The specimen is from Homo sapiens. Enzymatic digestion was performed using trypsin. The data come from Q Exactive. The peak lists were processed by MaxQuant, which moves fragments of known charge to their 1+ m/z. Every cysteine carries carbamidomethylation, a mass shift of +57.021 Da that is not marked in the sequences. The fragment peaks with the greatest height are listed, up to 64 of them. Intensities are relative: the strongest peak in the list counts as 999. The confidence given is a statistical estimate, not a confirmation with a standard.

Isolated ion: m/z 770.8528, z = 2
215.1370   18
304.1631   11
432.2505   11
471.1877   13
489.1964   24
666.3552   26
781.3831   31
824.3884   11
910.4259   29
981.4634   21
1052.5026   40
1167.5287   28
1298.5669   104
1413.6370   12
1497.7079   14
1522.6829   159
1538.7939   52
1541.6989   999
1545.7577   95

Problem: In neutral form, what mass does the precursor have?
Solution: A neutral mass of 1539.691 Da follows from (m/z − 1.00728) × 2.

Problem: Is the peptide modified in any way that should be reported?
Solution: No, there is none to report.

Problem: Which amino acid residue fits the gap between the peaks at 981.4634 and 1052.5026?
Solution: Taking the difference yields 71.0392, in agreement with alanine (A), residue mass 71.0371.

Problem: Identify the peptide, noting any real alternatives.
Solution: EIMDAAEDYAKER
Probability correct: 0.99
Alternative assignments: n/a

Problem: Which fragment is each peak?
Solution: 1298.5669: y11, 1052.5026: y9, 781.3831: y6, 910.4259: y7, 1167.5287: y10, 666.3552: y5, 489.1964: b4, 981.4634: y8, 215.1370: a2, 471.1877: b4-H2O, 432.2505: y3, 304.1631: y2